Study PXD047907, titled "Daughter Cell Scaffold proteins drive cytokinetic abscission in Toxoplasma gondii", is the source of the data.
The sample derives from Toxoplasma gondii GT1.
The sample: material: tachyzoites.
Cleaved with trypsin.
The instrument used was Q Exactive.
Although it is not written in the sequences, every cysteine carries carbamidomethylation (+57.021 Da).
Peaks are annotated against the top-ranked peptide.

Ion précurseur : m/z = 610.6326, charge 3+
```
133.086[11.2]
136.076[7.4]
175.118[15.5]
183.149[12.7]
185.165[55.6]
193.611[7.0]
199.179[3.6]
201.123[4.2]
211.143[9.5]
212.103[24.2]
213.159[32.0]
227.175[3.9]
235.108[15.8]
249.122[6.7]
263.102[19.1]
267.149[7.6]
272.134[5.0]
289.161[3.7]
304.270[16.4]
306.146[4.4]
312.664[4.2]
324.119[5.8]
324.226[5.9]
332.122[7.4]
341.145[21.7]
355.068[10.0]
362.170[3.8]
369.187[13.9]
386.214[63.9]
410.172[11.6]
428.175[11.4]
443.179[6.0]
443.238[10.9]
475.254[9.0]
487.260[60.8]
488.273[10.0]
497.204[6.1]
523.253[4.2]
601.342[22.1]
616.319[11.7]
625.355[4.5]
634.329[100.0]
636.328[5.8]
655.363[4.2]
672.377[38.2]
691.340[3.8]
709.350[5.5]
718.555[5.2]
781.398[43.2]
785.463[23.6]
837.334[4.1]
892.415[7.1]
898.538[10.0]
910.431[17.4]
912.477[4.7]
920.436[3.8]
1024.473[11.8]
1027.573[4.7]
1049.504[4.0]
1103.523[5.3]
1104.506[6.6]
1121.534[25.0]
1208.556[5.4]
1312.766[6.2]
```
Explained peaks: [(175.118, "y1 +R"), (289.161, "y2 +N"), (386.214, "y3 +P"), (193.611, "y3 2+"), (487.260, "y4 +T"), (634.329, "y5 +F"), (781.398, "y6 +F"), (910.431, "y7 +E"), (1024.473, "y8 +N"), (1121.534, "y9 +P"), (1208.556, "y10 +S"), (213.159, "b2 +LV"), (475.254, "b4 +FD"), (709.350, "b6 +FS"), (272.134, "y2-NH3"), (369.187, "y3-NH3"), (616.319, "y5-H2O"), (1103.523, "y9-H2O"), (1104.506, "y9-NH3"), (691.340, "b6-H2O"), (185.165, "a2"), (212.103, "PN internal"), (235.108, "FS internal"), (249.122, "FT internal"), (263.102, "FD internal"), (341.145, "PNE internal"), (362.170, "VFD internal"), (410.172, "FDF internal"), (428.175, "SPNE internal"), (497.204, "FDFS internal")]
Proposed peptide: LVFDFSPNEFFTPNR
Assignment confidence: 99%
Chemical formula: C87H120N20O24; Theoretical neutral mass: 1828.8784 Da; Error: -1.3 ppm; Cleavages seen: 12 of 14; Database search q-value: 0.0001; Species: Toxoplasma gondii
Likely co-fragmented peptide: TGFPILATEILANNVVR, 3+, precursor 610.01. Ions: b3 306.146, y5 601.342, y6 672.377, y7 785.463, y8 898.538